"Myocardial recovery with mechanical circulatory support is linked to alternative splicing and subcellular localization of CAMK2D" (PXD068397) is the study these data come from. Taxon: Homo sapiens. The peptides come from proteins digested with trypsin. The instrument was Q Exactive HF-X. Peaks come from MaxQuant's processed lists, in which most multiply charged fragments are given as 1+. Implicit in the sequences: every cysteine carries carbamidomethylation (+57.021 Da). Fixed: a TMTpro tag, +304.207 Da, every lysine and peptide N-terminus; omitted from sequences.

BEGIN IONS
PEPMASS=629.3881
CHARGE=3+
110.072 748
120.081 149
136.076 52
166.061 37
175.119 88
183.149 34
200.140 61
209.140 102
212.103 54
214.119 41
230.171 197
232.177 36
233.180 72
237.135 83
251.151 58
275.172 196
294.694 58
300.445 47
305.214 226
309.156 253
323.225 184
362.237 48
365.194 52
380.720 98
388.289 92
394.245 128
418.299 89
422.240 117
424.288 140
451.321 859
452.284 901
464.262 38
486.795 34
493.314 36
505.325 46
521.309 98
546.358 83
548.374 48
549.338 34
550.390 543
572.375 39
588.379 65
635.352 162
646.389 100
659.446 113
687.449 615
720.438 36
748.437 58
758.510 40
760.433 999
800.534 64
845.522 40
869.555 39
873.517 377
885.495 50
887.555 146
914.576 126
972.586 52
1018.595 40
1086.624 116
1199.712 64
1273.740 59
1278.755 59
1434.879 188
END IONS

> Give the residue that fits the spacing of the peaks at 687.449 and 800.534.
gap=113.085; residue=leucine or isoleucine (L/I); residue mass=113.084

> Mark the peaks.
[(451.321, "y1"), (550.390, "y2"), (687.449, "y3"), (800.534, "y4"), (914.576, "y5"), (1434.879, "y10"), (452.284, "b1"), (549.338, "b2"), (646.389, "b3"), (760.433, "b4"), (873.517, "b5"), (972.586, "b6"), (1086.624, "b7"), (1199.712, "b8"), (424.288, "a1"), (845.522, "a5"), (209.140, "internal-HV-28"), (212.103, "internal-PN"), (214.119, "internal-VN"), (237.135, "internal-HV"), (251.151, "internal-IH"), (309.156, "internal-PPN"), (365.194, "internal-NIH"), (422.240, "internal-PPNI"), (464.262, "internal-VNIH"), (521.309, "internal-PPNIV"), (635.352, "internal-PPNIVN"), (110.072, "imm H"), (120.081, "imm F"), (305.214, "whole tag")]

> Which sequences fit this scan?
FPPNIVNIHVK
Certainty: 99%

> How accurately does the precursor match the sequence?
Error in ppm: -0.5 (calculated m/z 629.3884).